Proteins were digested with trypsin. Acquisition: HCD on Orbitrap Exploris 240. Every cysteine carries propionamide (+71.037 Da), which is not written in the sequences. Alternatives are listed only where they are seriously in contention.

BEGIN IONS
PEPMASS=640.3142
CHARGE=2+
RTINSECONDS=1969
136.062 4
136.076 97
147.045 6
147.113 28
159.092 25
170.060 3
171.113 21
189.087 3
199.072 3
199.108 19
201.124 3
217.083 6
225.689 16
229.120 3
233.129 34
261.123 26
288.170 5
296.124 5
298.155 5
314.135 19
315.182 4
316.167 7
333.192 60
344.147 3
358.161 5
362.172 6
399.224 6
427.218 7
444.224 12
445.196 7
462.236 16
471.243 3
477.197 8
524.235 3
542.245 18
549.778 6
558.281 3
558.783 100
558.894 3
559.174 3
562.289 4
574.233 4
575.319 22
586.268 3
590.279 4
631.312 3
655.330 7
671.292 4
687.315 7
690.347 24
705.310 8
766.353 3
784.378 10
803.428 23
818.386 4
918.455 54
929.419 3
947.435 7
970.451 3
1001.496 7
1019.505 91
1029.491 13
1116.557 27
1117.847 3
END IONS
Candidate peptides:
#1 YPTDIDIEWK (prob. 0.99)
Modified residues: none
Chemical formula: C60H86N12O19
Calculated mass: 1278.6132 Da
Mass error: +0.5 ppm
Peak labels: 136.076 Imm-Y, 147.113 y_1, 159.092 Imm-W, 171.113 int(PT-CO), 189.087 int(TD-CO), 199.072 int(TD-H2O), 199.108 int(PT), 201.124 int(DI-CO), 217.083 int(TD), 229.120 int(DI), 233.129 a_2, 261.123 b_2, 296.124 int(PTD-H2O), 314.135 int(PTD), 315.182 y_2-H2O, 316.167 y_2-NH3, 333.192 y_2, 344.147 int(DID), 358.161 int(DIE), 362.172 b_3, 427.218 int(PTDI), 444.224 y_3-H2O, 445.196 int(TDID), 462.236 y_3, 471.243 int(IDIE), 477.197 b_4, 542.245 int(PTDID), 549.778 y_9-H2O^2+, 558.783 y_9^2+, 562.289 a_5, 575.319 y_4, 590.279 b_5, 631.312 parent-H2O^2+, 655.330 int(PTDIDI), 690.347 y_5, 705.310 b_6, 803.428 y_6, 818.386 b_7, 918.455 y_7, 929.419 b_8-H2O, 947.435 b_8, 1001.496 y_8-H2O, 1019.505 y_8, 1116.557 y_9